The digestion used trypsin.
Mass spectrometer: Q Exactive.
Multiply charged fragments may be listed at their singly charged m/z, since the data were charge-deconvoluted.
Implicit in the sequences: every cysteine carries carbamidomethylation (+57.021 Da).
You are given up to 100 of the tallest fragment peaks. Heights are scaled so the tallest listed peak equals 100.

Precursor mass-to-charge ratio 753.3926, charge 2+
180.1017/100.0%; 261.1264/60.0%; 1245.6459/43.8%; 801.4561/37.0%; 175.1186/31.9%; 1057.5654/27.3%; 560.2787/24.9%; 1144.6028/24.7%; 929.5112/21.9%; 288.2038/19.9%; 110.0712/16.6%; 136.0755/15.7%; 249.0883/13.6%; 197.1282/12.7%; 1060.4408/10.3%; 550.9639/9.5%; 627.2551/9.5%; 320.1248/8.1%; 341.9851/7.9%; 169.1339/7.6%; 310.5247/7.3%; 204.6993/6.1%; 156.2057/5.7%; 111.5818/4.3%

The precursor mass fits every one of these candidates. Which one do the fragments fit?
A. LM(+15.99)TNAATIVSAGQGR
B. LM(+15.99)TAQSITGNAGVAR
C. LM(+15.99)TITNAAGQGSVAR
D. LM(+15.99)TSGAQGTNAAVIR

Answer: D
Matched b and y ion counts: 4 for A, 4 for B, 4 for C and 8 for D.

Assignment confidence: 0.99
Peak annotations:
y1 175.1186
b2-CH4SO 197.1282
M(+15.99)T internal 249.0883
b2 261.1264
y2 288.2038
y8 801.4561
y9 929.5112
y11 1057.5654
y12 1144.6028
y13 1245.6459